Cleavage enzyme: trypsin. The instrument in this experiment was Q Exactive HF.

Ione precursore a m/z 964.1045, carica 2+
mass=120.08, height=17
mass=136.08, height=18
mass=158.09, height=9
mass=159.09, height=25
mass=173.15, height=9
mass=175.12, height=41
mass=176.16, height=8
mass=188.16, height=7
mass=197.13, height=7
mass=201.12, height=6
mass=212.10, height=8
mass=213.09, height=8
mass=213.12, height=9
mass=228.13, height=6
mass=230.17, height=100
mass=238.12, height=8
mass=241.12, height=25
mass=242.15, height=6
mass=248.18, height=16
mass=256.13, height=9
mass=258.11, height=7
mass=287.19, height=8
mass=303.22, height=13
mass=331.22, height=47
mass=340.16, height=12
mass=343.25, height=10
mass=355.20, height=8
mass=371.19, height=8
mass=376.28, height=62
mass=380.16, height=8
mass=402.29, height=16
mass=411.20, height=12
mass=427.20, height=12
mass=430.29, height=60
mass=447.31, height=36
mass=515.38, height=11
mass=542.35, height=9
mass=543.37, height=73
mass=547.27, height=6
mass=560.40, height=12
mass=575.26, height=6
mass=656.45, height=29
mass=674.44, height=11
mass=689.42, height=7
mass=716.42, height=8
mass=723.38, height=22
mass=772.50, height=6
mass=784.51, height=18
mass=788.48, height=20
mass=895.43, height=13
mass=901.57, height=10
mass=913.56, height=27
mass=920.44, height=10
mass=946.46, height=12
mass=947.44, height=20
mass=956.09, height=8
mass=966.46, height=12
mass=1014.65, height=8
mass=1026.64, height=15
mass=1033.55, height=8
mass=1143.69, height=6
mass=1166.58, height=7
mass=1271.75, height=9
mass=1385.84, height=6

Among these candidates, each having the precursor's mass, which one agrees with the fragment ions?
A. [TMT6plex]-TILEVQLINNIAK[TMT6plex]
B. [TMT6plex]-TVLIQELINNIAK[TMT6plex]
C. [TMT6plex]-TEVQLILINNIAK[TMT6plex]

The answer is B, [TMT6plex]-TVLIQELINNIAK[TMT6plex].

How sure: confident, 99%
Assignments: 230.17 whole tag; 543.37 b3+; 376.28 y1+; 430.29 b2+; 331.22 b1+; 447.31 y2+; 656.45 b4+; 913.56 b6+; 788.48 y5+; 784.51 b5+; 402.29 a2+; 1026.64 b7+; 303.22 a1+; 560.40 y3+; 674.44 y4+; 515.38 a3+; 901.57 y6+; 1271.75 y9+; 371.19 internal IQE; 1014.65 y7+; 258.11 internal QE; 242.15 internal IQ; 228.13 internal IN; 1143.69 y8+